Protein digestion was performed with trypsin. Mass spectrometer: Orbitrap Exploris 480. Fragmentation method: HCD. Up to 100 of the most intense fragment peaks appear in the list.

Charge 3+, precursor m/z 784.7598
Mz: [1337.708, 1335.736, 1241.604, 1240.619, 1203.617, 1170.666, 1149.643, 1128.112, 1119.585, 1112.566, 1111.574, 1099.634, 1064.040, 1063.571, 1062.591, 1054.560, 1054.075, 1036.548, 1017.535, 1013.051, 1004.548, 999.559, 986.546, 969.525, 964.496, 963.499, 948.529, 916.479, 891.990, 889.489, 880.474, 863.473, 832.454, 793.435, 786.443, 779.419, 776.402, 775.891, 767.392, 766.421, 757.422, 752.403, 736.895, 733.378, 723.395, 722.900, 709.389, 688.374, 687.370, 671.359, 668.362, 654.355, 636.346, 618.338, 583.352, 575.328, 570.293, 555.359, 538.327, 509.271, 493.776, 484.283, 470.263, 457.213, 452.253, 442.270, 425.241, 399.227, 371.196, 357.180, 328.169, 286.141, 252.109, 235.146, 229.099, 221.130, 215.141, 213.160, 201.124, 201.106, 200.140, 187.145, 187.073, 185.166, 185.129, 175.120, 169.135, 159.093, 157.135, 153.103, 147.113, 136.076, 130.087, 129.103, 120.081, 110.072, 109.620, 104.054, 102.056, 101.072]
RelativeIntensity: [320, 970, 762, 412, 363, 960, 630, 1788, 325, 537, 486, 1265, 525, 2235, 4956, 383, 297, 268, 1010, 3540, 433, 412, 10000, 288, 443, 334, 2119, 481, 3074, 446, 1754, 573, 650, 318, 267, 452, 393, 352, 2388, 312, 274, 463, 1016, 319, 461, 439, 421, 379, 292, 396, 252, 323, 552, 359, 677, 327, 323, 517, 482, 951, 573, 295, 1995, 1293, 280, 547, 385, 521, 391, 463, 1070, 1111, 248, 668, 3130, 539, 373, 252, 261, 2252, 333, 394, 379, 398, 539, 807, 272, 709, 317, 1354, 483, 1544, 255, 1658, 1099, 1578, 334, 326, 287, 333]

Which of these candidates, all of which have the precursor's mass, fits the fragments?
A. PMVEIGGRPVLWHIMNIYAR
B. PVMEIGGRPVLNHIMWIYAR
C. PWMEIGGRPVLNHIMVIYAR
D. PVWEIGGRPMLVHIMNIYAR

Pick A, PMVEIGGRPVLWHIMNIYAR.

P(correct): 0.99
Ions assigned: 102.056 (E immonium); 104.054 (M immonium); 110.072 (H immonium); 136.076 (Y immonium); 159.093 (W immonium); 175.120 (y1); 185.166 (internal VL-CO); 201.106 (a2); 213.160 (internal VL); 229.099 (b2); 328.169 (b3); 357.180 (internal EIGG); 399.227 (internal VEIG); 457.213 (b4); 509.271 (y8 2+); 570.293 (b5); 575.328 (b11 2+); 636.346 (y5); 668.362 (b12 2+); 736.895 (b13 2+); 752.403 (y19 3+); 767.392 (y6); 793.435 (b14 2+); 863.473 (y14 2+); 880.474 (y7); 891.990 (y15 2+); 948.529 (y16 2+); 963.499 (b17-H2O 2+); 1004.548 (y17-NH3 2+); 1013.051 (y17 2+); 1017.535 (y8); 1036.548 (b10); 1054.075 (y18-NH3 2+); 1062.591 (y18 2+); 1119.585 (y19-NH3 2+); 1128.112 (y19 2+); 1149.643 (b11); 1203.617 (y9); 1335.736 (b12)